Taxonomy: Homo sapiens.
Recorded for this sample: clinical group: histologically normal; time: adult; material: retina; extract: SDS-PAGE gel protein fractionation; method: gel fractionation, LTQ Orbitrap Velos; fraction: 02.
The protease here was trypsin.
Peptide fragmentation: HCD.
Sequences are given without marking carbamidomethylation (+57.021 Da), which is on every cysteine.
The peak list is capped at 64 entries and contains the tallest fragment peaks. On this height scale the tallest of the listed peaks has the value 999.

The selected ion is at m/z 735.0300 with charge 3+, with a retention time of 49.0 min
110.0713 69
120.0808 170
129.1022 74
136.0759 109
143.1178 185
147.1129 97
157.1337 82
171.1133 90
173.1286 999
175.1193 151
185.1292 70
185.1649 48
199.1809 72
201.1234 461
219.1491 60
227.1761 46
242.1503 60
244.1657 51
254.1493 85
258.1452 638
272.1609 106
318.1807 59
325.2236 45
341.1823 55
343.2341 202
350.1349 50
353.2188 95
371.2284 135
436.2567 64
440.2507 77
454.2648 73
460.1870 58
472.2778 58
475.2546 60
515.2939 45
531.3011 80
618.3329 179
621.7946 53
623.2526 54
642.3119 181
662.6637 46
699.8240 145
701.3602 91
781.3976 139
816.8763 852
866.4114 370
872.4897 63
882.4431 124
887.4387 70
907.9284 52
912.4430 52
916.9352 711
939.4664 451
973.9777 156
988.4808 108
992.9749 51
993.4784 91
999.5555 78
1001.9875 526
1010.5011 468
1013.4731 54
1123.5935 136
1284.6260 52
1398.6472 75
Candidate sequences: {"SLGLTVYADCLAGTYSGGNKR": 0.99}
Molecular formula: C94H151N27O32S | Theoretical neutral mass: 2202.0739 Da | Intensity explained: 81% | Protein: Retinal-specific phospholipid-transporting ATPase ABCA4 (ABCA4, P78363) | Residues: 2057-2077 | Measured neutral mass: 2202.068 Da
Fragment ions:
  175.1193 y1
  531.3011 y5
  618.3329 y6
  781.3976 y7
  882.4431 y8
  939.4664 y9
  1010.5011 y10
  1123.5935 y11
  642.3119 y12²⁺
  1398.6472 y13
  699.8240 y13²⁺
  816.8763 y15²⁺
  866.4114 y16²⁺
  916.9352 y17²⁺
  1001.9875 y19²⁺
  201.1234 b2
  258.1452 b3
  371.2284 b4
  472.2778 b5
  993.4784 y10-NH3
  907.9284 y17-H2O²⁺
  992.9749 y19-H2O²⁺
  353.2188 b4-H2O
  454.2648 b5-H2O
  173.1286 a2
  343.2341 a4
  143.1178 internal LG-CO
  157.1337 internal LA-CO
  171.1133 internal LG
  185.1292 internal LA
  242.1503 internal LAG
  254.1493 internal GLT-H2O
  272.1609 internal GLT
  350.1349 internal YAD
  460.1870 internal ADCL
  136.0759 imm. Y